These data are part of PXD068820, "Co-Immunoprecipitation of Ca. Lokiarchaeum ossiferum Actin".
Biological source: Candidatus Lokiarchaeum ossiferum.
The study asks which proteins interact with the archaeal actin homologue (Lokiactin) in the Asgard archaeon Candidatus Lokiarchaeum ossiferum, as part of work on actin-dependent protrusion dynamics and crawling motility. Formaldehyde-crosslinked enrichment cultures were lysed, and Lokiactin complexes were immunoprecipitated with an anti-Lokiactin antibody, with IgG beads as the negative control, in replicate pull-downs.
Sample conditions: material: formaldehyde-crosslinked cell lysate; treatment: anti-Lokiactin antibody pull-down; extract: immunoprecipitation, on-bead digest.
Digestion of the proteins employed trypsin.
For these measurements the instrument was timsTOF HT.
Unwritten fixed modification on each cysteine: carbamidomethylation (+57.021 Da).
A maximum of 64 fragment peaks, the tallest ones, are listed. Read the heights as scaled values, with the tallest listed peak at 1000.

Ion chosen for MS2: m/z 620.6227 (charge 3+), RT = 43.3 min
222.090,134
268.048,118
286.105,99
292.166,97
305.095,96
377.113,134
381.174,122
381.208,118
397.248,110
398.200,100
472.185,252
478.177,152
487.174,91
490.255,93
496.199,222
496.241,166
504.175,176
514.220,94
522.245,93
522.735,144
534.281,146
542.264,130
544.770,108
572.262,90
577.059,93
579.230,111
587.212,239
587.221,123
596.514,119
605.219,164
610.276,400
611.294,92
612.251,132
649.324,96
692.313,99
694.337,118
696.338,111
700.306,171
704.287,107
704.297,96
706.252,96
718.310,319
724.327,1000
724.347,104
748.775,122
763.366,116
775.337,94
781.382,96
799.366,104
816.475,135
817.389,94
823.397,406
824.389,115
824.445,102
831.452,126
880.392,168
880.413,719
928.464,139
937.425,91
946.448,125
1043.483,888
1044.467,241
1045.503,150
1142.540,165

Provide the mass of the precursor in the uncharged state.
In daltons, 1858.846, from (m/z − 1.00728) × 3.

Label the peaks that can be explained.
381.208 y3, 496.241 y4, 610.276 y5, 724.327 y6, 823.397 y7, 880.413 y8, 1043.483 y9, 522.245 y9²⁺, 1142.540 y10, 504.175 b4, 605.219 b5, 718.310 b6, 817.389 b7, 292.166 y2-H2O, 587.212 b5-H2O, 700.306 b6-H2O, 799.366 b7-H2O, 377.113 internal DCT

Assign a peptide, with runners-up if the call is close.
DIDCTIVYGVNNDAYK
Match probability: 99%
Close rivals: none

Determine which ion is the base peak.
m/z 724.327 is identified as y6, representing the last 6 residues (NNDAYK), charge 1+.

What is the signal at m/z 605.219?
Peak m/z 605.219 -> b5: the first 5 residues (DIDCT), charge 1+.

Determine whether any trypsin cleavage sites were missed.
Zero missed sites.